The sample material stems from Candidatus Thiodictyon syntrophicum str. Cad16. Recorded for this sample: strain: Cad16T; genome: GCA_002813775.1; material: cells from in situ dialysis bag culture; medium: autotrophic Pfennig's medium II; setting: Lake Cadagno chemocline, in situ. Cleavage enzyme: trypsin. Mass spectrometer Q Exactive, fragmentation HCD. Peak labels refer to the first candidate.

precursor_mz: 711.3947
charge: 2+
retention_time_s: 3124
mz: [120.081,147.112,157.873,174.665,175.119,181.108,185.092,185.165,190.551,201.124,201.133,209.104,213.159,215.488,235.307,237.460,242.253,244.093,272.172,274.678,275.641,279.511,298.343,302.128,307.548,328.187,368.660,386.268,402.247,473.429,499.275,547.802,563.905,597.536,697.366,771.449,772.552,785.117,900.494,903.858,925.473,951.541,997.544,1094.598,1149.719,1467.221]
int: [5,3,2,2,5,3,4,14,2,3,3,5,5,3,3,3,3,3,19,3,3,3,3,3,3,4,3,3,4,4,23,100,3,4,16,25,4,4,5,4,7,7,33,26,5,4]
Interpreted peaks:
175.119: y1
402.247: y3
771.449: y7
900.494: y8
997.544: y9
499.275: y9(2+)
1094.598: y10
547.802: y10(2+)
213.159: b2
328.187: b3
185.165: a2
Peptide matches:
  IVDPPEGQALNLR (0.99)
Modified residues: none | Molecular formula: C62H104N18O20 | Matched intensity: 62% | Protein match: Endoribonuclease YbeY (ybeY, A0A2K8U7E0) | Observed mass: 1420.775 Da | Order not fixed by the main ion series: I1-V2, G7-L10, N11-L12